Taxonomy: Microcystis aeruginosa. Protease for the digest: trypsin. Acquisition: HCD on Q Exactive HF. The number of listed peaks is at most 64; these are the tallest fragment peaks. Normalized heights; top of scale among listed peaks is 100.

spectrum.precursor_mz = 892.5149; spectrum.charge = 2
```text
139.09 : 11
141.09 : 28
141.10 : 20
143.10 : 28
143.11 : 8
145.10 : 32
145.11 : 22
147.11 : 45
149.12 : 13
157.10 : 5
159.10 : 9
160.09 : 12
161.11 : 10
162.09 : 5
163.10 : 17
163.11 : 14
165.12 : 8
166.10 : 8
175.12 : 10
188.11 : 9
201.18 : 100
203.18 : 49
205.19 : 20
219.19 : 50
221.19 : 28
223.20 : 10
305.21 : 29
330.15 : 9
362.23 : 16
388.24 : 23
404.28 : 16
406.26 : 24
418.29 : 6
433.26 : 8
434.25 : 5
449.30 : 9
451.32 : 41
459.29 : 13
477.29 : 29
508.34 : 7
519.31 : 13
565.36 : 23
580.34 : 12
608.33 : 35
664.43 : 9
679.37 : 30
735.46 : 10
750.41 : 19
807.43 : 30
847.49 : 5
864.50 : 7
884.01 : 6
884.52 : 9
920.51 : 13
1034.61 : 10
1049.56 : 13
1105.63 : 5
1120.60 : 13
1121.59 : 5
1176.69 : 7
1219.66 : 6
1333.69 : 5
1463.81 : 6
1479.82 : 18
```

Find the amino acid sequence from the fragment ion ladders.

Precursor (2+) at m/z 892.5149: neutral mass 1783.015 Da.

y series | from C-terminus | start H2O + H+ (19.018):
y1 451.32: +432.30 = K(+304.21)
y2 565.36: +114.04 = N
y3 664.43: +99.07 = V
y4 735.46: +71.03 = A
y5 864.50: +129.04 = E
y7 1034.61: +170.11 = a mass that would fit A + V, or G + L/I
y8 1105.63: +71.02 = A
MH+ - last y ion: 678.39 = a gap (residues unknown)

b ladder as read from the N-terminus, with a proton (1.007) as the base:
b1 406.26: +405.25 = T with the terminal +304.21
b2 477.29: +71.03 = A
b3 608.33: +131.04 = M
b4 679.37: +71.04 = A
b5 750.41: +71.04 = A
b6 807.43: +57.02 = G
b7 920.51: +113.08 = L/I
b8 1049.56: +129.05 = E
b9 1120.60: +71.04 = A
b10 1219.66: +99.06 = V
b11 1333.69: +114.03 = N
Delta mass, final b ion to full peptide (MH+ minus water): 432.32 = K(+304.21)

Record: peptide [iTRAQ8plex]-TAMAAGIEAVNK[iTRAQ8plex], matched; mass 1783.012 Da, calculated. Note that the steps do not separate L from I.

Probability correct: 0.99
Assignments: [(305.21, "cleaved tag"), (406.26, "b1"), (449.30, "a2"), (451.32, "y1"), (459.29, "b2-H2O"), (477.29, "b2"), (565.36, "y2"), (580.34, "a3"), (608.33, "b3"), (664.43, "y3"), (679.37, "b4"), (735.46, "y4"), (750.41, "b5"), (807.43, "b6"), (847.49, "y5-NH3"), (864.50, "y5"), (884.01, "parent-NH3 2+"), (920.51, "b7"), (1034.61, "y7"), (1049.56, "b8"), (1105.63, "y8"), (1120.60, "b9"), (1176.69, "y9"), (1219.66, "b10"), (1333.69, "b11")]